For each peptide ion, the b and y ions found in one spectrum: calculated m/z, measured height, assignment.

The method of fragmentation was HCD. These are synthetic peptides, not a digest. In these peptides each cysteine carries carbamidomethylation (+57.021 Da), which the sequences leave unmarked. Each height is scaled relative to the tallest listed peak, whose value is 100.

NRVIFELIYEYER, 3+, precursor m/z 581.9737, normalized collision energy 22
productMz: 175.119; height: 6; ion: y1
productMz: 304.162; height: 4; ion: y2
productMz: 380.169; height: 37; ion: y5²⁺
productMz: 380.211; height: 14; ion: b6²⁺
productMz: 436.753; height: 48; ion: b7²⁺
productMz: 467.225; height: 29; ion: y3
productMz: 483.304; height: 10; ion: b4
productMz: 493.295; height: 22; ion: b8²⁺
productMz: 574.827; height: 8; ion: b9²⁺
productMz: 596.267; height: 48; ion: y4
productMz: 630.372; height: 9; ion: b5
productMz: 639.348; height: 2; ion: b10²⁺
productMz: 872.499; height: 100; ion: b7
productMz: 985.583; height: 38; ion: b8

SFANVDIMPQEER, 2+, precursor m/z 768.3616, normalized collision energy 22
productMz: 175.119; height: 2; ion: y1
productMz: 235.108; height: 12; ion: b2
productMz: 304.162; height: 4; ion: y2
productMz: 306.145; height: 9; ion: b3
productMz: 420.188; height: 17; ion: b4
productMz: 433.204; height: 3; ion: y3
productMz: 519.256; height: 37; ion: b5
productMz: 558.771; height: 2; ion: y9²⁺
productMz: 561.263; height: 2; ion: y4
productMz: 615.793; height: 4; ion: y10²⁺
productMz: 634.283; height: 13; ion: b6
productMz: 651.311; height: 17; ion: y11²⁺
productMz: 658.315; height: 100; ion: y5
productMz: 724.846; height: 1; ion: y12²⁺
productMz: 747.367; height: 22; ion: b7
productMz: 789.356; height: 75; ion: y6
productMz: 878.408; height: 23; ion: b8
productMz: 902.440; height: 25; ion: y7
productMz: 1017.467; height: 98; ion: y8
productMz: 1103.519; height: 1; ion: b10
productMz: 1116.535; height: 19; ion: y9
productMz: 1230.578; height: 11; ion: y10
productMz: 1232.562; height: 1; ion: b11
productMz: 1301.615; height: 6; ion: y11
productMz: 1361.604; height: 1; ion: b12

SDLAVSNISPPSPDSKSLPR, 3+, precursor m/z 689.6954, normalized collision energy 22
productMz: 203.066; height: 3; ion: b2
productMz: 316.150; height: 16; ion: b3
productMz: 344.211; height: 1; ion: y6²⁺
productMz: 387.187; height: 30; ion: b4
productMz: 450.251; height: 6; ion: y8²⁺
productMz: 486.256; height: 24; ion: b5
productMz: 542.293; height: 3; ion: y10²⁺
productMz: 573.288; height: 5; ion: b6
productMz: 590.820; height: 65; ion: y11²⁺
productMz: 634.336; height: 70; ion: y12²⁺
productMz: 687.331; height: 2; ion: b7
productMz: 690.878; height: 16; ion: y13²⁺
productMz: 747.899; height: 22; ion: y14²⁺
productMz: 791.415; height: 100; ion: y15²⁺
productMz: 800.415; height: 13; ion: b8
productMz: 840.949; height: 50; ion: y16²⁺
productMz: 876.468; height: 34; ion: y17²⁺
productMz: 887.447; height: 8; ion: b9
productMz: 933.010; height: 6; ion: y18²⁺
productMz: 1168.584; height: 1; ion: b12
productMz: 1180.632; height: 2; ion: y11

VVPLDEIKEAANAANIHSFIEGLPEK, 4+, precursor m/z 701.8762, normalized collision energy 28
productMz: 147.113; height: 7; ion: y1
productMz: 199.144; height: 27; ion: b2
productMz: 373.208; height: 32; ion: y3
productMz: 486.292; height: 2; ion: y4
productMz: 543.314; height: 7; ion: y5
productMz: 578.803; height: 9; ion: y10²⁺
productMz: 635.346; height: 4; ion: y11²⁺
productMz: 653.350; height: 15; ion: b6
productMz: 672.356; height: 7; ion: y6
productMz: 680.357; height: 6; ion: y19³⁺
productMz: 692.367; height: 5; ion: y12²⁺
productMz: 718.051; height: 5; ion: y20³⁺
productMz: 727.886; height: 7; ion: y13²⁺
productMz: 761.066; height: 2; ion: y21³⁺
productMz: 763.404; height: 7; ion: y14²⁺
productMz: 799.408; height: 33; ion: y22³⁺
productMz: 811.432; height: 2; ion: b23³⁺
productMz: 820.426; height: 11; ion: y15²⁺
productMz: 824.949; height: 2; ion: b16²⁺
productMz: 837.103; height: 14; ion: y23³⁺
productMz: 855.944; height: 5; ion: y16²⁺
productMz: 869.454; height: 100; ion: y24³⁺
productMz: 891.463; height: 6; ion: y17²⁺
productMz: 893.478; height: 2; ion: b17²⁺
productMz: 902.476; height: 4; ion: y25³⁺
productMz: 932.509; height: 8; ion: y8
productMz: 955.984; height: 10; ion: y18²⁺
productMz: 1010.529; height: 2; ion: b19²⁺
productMz: 1019.541; height: 13; ion: y9
productMz: 1020.031; height: 8; ion: y19²⁺
productMz: 1076.573; height: 3; ion: y20²⁺
productMz: 1156.600; height: 9; ion: y10
productMz: 1269.684; height: 2; ion: y11

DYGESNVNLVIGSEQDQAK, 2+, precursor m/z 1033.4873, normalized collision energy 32
productMz: 147.113; height: 3; ion: y1
productMz: 218.150; height: 5; ion: y2
productMz: 279.098; height: 13; ion: b2
productMz: 336.119; height: 12; ion: b3
productMz: 346.208; height: 12; ion: y3
productMz: 461.235; height: 15; ion: y4
productMz: 465.162; height: 10; ion: b4
productMz: 552.194; height: 4; ion: b5
productMz: 589.294; height: 15; ion: y5
productMz: 666.237; height: 8; ion: b6
productMz: 718.337; height: 10; ion: y6
productMz: 765.305; height: 20; ion: b7
productMz: 805.369; height: 15; ion: y7
productMz: 862.390; height: 100; ion: y8
productMz: 879.348; height: 4; ion: b8
productMz: 975.474; height: 86; ion: y9
productMz: 992.432; height: 12; ion: b9
productMz: 1074.543; height: 53; ion: y10
productMz: 1091.500; height: 4; ion: b10
productMz: 1187.627; height: 19; ion: y11
productMz: 1204.584; height: 1; ion: b11
productMz: 1301.670; height: 43; ion: y12
productMz: 1400.738; height: 9; ion: y13
productMz: 1514.781; height: 6; ion: y14
productMz: 1601.813; height: 6; ion: y15
productMz: 1787.877; height: 1; ion: y17

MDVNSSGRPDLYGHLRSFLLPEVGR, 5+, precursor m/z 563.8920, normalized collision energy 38
productMz: 175.119; height: 14; ion: y1
productMz: 232.140; height: 9; ion: y2
productMz: 247.075; height: 34; ion: b2
productMz: 279.156; height: 40; ion: y5²⁺
productMz: 331.209; height: 43; ion: y3
productMz: 346.143; height: 6; ion: b3
productMz: 460.251; height: 32; ion: y4
productMz: 557.304; height: 100; ion: y5
productMz: 643.883; height: 4; ion: y11²⁺
productMz: 712.412; height: 2; ion: y12²⁺
productMz: 728.068; height: 4; ion: y19³⁺
productMz: 740.923; height: 6; ion: y13²⁺
productMz: 757.078; height: 8; ion: y20³⁺
productMz: 783.472; height: 3; ion: y7
productMz: 786.089; height: 19; ion: y21³⁺
productMz: 824.103; height: 34; ion: y22³⁺
productMz: 878.996; height: 8; ion: y15²⁺
productMz: 985.036; height: 7; ion: y17²⁺
productMz: 1016.987; height: 4; ion: b18²⁺
productMz: 1073.529; height: 3; ion: b19²⁺

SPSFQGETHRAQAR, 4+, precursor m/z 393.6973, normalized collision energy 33
productMz: 175.119; height: 40; ion: y1
productMz: 185.092; height: 19; ion: b2
productMz: 246.809; height: 4; ion: y6³⁺
productMz: 272.124; height: 4; ion: b3
productMz: 280.491; height: 9; ion: y7³⁺
productMz: 369.710; height: 24; ion: y6²⁺
productMz: 420.233; height: 56; ion: y7²⁺
productMz: 445.252; height: 7; ion: y4
productMz: 484.755; height: 21; ion: y8²⁺
productMz: 513.265; height: 100; ion: y9²⁺
productMz: 577.295; height: 64; ion: y10²⁺
productMz: 650.829; height: 14; ion: y11²⁺
productMz: 694.345; height: 13; ion: y12²⁺

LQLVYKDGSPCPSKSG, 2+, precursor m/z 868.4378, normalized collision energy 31
productMz: 242.150; height: 100; ion: b2
productMz: 291.166; height: 14; ion: y3
productMz: 355.234; height: 68; ion: b3
productMz: 378.198; height: 5; ion: y4
productMz: 454.302; height: 18; ion: b4
productMz: 475.251; height: 36; ion: y5
productMz: 617.366; height: 4; ion: b5
productMz: 635.282; height: 4; ion: y6
productMz: 641.790; height: 4; ion: y12²⁺
productMz: 691.324; height: 3; ion: y13²⁺
productMz: 732.334; height: 23; ion: y7
productMz: 747.867; height: 15; ion: y14²⁺
productMz: 811.896; height: 4; ion: y15²⁺
productMz: 819.367; height: 4; ion: y8
productMz: 830.922; height: 3; ion: b15²⁺
productMz: 876.388; height: 17; ion: y9
productMz: 991.415; height: 14; ion: y10
productMz: 1004.541; height: 10; ion: b9
productMz: 1119.510; height: 18; ion: y11
productMz: 1261.625; height: 9; ion: b11
productMz: 1282.573; height: 32; ion: y12
productMz: 1381.642; height: 15; ion: y13
productMz: 1494.726; height: 12; ion: y14

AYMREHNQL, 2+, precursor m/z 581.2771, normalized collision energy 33
productMz: 132.102; height: 41; ion: y1
productMz: 235.108; height: 19; ion: b2
productMz: 260.160; height: 6; ion: y2
productMz: 394.679; height: 31; ion: b6²⁺
productMz: 451.701; height: 100; ion: b7²⁺
productMz: 511.262; height: 5; ion: y4
productMz: 515.730; height: 65; ion: b8²⁺
productMz: 522.249; height: 15; ion: b4
productMz: 651.292; height: 21; ion: b5
productMz: 788.351; height: 77; ion: b6
productMz: 796.406; height: 18; ion: y6
productMz: 902.394; height: 50; ion: b7
productMz: 927.447; height: 30; ion: y7
productMz: 1090.510; height: 7; ion: y8